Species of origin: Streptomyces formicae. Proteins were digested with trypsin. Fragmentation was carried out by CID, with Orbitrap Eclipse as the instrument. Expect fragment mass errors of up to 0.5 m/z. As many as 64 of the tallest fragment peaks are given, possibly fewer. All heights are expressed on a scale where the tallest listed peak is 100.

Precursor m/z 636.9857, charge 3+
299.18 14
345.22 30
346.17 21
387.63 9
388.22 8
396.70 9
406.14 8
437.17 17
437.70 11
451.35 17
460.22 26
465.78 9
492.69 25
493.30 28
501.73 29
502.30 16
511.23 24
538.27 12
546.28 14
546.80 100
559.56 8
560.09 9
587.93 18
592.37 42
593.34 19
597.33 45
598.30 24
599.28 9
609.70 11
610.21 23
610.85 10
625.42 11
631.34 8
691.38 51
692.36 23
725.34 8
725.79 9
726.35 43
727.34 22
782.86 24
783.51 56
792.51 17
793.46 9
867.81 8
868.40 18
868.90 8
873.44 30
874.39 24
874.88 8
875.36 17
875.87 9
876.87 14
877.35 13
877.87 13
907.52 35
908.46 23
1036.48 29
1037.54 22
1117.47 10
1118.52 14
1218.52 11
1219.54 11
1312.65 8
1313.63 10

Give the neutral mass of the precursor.
Evaluating 3 × (m/z − 1.00728) gives 1907.935 Da.

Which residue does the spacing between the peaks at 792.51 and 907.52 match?
The separation is 115.01, consistent with aspartate (D) at residue mass 115.03.

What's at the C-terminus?
Arginine, written R.

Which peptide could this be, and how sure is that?
[+304.2071]-TWVTDEFEHDGLR
Assignment confidence: 99%
Runners-up: none

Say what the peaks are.
mz,ion
691.38,b3
597.33,y5
726.35,y6
592.37,b2 or b7++
907.52,b5
345.22,y3
873.44,y7
1036.48,b6
501.73,y8++
460.22,y4
782.86,b10++
908.46,b5 isotope
692.36,b3 isotope
727.34,y6 isotope
1037.54,b6 isotope
868.40,b12++
437.17,y7++
792.51,b4
299.18,y5++
609.70,y10++
1218.52,y10
1117.47,y9
793.46,b4 isotope
725.34,b9++
406.14,b1
559.56,y9++
1312.65,b8
631.34,p-H2O+++

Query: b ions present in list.
b1, b3, b4, b5, b6, b8, b9, b10 and b12.